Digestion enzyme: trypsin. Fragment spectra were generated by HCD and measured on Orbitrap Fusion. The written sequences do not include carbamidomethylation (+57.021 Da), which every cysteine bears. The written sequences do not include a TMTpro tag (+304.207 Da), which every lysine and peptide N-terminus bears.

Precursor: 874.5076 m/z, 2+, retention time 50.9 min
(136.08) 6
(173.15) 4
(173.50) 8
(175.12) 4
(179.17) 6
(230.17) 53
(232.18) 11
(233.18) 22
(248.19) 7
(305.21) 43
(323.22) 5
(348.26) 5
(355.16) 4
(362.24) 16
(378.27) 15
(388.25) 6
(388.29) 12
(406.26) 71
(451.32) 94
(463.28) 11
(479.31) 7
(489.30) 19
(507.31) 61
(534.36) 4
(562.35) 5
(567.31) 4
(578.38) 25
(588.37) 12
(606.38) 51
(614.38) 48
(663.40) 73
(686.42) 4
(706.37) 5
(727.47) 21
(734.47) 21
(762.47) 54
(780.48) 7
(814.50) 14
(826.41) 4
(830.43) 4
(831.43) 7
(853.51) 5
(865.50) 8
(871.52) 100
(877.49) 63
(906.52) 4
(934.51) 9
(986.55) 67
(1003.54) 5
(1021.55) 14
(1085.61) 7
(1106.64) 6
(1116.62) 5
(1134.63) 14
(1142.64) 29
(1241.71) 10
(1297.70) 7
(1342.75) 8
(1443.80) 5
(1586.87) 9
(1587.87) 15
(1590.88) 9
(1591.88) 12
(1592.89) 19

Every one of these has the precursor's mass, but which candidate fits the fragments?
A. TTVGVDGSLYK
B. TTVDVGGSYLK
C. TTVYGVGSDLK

A, namely TTVGVDGSLYK.

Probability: 99%
Ions assigned: 136.08 -> imm. Y, 305.21 -> whole tag, 378.27 -> a1, 406.26 -> b1, 451.32 -> y1, 479.31 -> a2, 489.30 -> b2-H2O, 507.31 -> b2, 578.38 -> a3, 588.37 -> b3-H2O, 606.38 -> b3, 614.38 -> y2, 663.40 -> b4, 727.47 -> y3, 734.47 -> a5, 762.47 -> b5, 814.50 -> y4, 853.51 -> y5-H2O, 865.50 -> parent-H2O²⁺, 871.52 -> y5, 877.49 -> b6, 906.52 -> a7, 934.51 -> b7, 986.55 -> y6, 1003.54 -> b8-H2O, 1021.55 -> b8, 1085.61 -> y7, 1106.64 -> a9, 1116.62 -> b9-H2O, 1134.63 -> b9, 1142.64 -> y8, 1241.71 -> y9, 1297.70 -> b10, 1342.75 -> y10